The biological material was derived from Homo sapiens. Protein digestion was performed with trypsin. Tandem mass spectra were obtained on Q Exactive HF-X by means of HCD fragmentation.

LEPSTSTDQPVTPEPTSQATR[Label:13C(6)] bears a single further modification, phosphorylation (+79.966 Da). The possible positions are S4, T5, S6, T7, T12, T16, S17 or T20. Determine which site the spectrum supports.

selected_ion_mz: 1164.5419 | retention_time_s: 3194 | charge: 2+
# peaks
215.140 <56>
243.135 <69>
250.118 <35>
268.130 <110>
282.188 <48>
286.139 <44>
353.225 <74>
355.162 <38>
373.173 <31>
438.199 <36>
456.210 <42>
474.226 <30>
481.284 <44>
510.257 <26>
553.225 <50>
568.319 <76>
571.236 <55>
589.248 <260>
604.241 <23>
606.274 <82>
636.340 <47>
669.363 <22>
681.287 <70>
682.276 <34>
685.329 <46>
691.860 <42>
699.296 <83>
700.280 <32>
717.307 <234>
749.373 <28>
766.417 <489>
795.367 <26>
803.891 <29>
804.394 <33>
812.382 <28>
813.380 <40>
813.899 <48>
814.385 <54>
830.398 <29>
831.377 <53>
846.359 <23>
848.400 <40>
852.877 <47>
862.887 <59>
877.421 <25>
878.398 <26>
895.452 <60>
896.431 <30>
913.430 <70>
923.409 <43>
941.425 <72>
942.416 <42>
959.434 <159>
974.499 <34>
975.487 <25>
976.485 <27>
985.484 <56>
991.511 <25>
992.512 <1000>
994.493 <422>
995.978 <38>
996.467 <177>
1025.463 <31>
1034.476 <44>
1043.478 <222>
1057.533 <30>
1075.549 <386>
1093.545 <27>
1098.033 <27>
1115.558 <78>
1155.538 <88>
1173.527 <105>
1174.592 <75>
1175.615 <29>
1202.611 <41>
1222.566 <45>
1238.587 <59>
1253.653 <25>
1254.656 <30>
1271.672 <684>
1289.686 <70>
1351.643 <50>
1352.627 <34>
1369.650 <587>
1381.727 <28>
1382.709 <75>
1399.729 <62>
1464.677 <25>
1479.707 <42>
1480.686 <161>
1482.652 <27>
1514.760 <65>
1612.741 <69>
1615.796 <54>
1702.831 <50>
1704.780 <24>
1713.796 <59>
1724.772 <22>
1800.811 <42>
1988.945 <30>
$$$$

Modification at T12 explains y7 at 766.417, y8 at 895.452 and y9 at 992.512; modification at T16 does not. b9 at 959.434, y10 at 1173.527 and y12 at 1369.650 can be matched with the modification on T12, but not with it on T7. T12 fits y5 at 568.319, y7 at 766.417 and y9 at 992.512; the alternative, S17, fails to. LEPSTSTDQPVT[Phospho]PEPTSQATR[Label:13C(6)], with T12 as the site.

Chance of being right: 0.99
Peak assignments:
m/z 215.14: a2
m/z 243.14: b2
m/z 268.13: int(PST-H2O)
m/z 282.19: y2
m/z 286.14: int(PST)
m/z 353.23: y3
m/z 373.17: int(PSTS)
m/z 481.28: y4
m/z 510.26: b5-H2O
m/z 568.32: y5
m/z 589.25: int(PSTSTD)
m/z 604.24: int(PVT[Phospho]PE)
m/z 636.34: y12-H3PO4^2+
m/z 669.36: y6
m/z 685.33: y12^2+
m/z 766.42: y7
m/z 831.38: b8
m/z 895.45: y8
m/z 941.43: b9-H2O
m/z 942.42: b9-NH3
m/z 959.43: b9
m/z 974.50: y9-H2O
m/z 975.49: y9-NH3
m/z 976.49: y9-NH3 M+1
m/z 992.51: y9
m/z 994.49: y19-H3PO4^2+
m/z 1034.48: y19-H2O^2+
m/z 1043.48: y19^2+
m/z 1075.55: y10-H3PO4
m/z 1115.56: parent-H3PO4^2+
m/z 1173.53: y10
m/z 1238.59: b12-H3PO4
m/z 1271.67: y12-H3PO4
m/z 1351.64: y12-H2O
m/z 1352.63: y12-NH3
m/z 1369.65: y12
m/z 1399.73: y13-H3PO4
m/z 1464.68: b14-H3PO4
m/z 1479.71: y13-H2O
m/z 1480.69: y13-NH3
m/z 1514.76: y14-H3PO4
m/z 1612.74: y14
m/z 1615.80: y15-H3PO4
m/z 1702.83: y16-H3PO4
m/z 1713.80: y15
m/z 1800.81: y16